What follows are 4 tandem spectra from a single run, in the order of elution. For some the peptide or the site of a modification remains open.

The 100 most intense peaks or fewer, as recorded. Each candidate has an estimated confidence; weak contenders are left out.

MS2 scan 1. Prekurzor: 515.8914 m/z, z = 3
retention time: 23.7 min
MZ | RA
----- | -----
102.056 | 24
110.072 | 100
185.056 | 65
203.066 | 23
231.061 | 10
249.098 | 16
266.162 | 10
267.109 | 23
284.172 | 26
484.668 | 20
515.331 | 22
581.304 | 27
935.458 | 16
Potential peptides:
- DDNEHPQEPAEHK [0.90]
Modifications: none
Calculated mass: 1544.6492 Da
Mass error: +2.1 ppm
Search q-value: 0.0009
Identified fragments:
E immonium 102.06
H immonium 110.07
a2 203.07
b2 231.06
internal EH-H2O 249.10
y2-H2O 266.16
internal EH 267.11
y2 284.17
y5 581.30
y8 935.46

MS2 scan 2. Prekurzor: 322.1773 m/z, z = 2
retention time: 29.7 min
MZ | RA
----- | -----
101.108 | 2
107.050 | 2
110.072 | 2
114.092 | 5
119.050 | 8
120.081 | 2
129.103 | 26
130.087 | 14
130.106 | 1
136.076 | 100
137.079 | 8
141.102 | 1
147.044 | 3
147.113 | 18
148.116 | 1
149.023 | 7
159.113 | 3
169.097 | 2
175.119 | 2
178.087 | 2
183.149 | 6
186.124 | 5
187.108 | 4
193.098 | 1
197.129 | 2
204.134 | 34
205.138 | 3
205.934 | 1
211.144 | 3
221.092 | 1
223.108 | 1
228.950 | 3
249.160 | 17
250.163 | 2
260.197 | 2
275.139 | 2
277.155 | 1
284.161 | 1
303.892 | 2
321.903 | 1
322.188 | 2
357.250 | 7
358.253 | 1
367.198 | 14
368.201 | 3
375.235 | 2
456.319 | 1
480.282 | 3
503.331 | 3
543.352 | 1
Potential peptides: no reliable match

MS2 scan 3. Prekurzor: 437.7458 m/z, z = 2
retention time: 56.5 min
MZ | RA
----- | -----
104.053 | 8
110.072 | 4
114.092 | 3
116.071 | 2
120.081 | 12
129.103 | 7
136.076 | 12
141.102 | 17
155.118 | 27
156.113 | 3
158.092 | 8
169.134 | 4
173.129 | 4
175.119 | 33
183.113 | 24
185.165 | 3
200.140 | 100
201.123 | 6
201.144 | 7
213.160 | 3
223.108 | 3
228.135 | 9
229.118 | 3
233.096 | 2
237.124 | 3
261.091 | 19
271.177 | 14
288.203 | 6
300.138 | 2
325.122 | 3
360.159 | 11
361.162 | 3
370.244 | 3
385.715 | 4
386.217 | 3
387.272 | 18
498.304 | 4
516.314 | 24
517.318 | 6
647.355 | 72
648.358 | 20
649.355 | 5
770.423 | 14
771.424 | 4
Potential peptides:
- NIMEVLR [0.99]
Modifications: none
Calculated mass: 873.4742 Da
Mass error: +3.2 ppm
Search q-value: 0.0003
Identified fragments:
M immonium 104.05
y1-NH3 158.09
y1 175.12
internal VL-CO 185.17
a2 200.14
internal EV-CO 201.12
a2 isotope 201.14
internal VL 213.16
b2 228.14
internal EV 229.12
internal ME-CO 233.10
internal ME 261.09
y2-NH3 271.18
y2 288.20
internal MEV 360.16
internal MEV isotope 361.16
y3-NH3 370.24
y3 387.27
y4-H2O 498.30
y4 516.31
y4 isotope 517.32
y5 647.36
y5 isotope 648.36
y5 2nd isotope 649.36

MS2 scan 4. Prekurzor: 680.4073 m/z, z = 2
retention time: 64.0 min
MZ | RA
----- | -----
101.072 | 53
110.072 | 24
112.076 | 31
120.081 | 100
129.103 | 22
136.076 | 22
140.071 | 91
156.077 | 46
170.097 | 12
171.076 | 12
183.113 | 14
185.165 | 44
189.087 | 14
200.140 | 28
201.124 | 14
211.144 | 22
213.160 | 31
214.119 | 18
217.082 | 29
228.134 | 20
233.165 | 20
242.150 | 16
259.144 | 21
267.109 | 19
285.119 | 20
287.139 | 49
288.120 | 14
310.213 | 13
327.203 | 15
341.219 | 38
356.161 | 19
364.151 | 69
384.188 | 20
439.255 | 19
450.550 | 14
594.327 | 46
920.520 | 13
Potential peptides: unknown

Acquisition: Organism of origin: Equus caballus. Synovial fluid from horses with varying osteoarthritis severity was analysed by label-free proteomics, both native and after ProteoMiner depletion. The study aims to find protein markers that stratify osteoarthritis severity. Sample conditions: material: synovial fluid; extract: ProteoMiner depleted. The peptides come from proteins digested with trypsin. For these measurements the instrument was Q Exactive.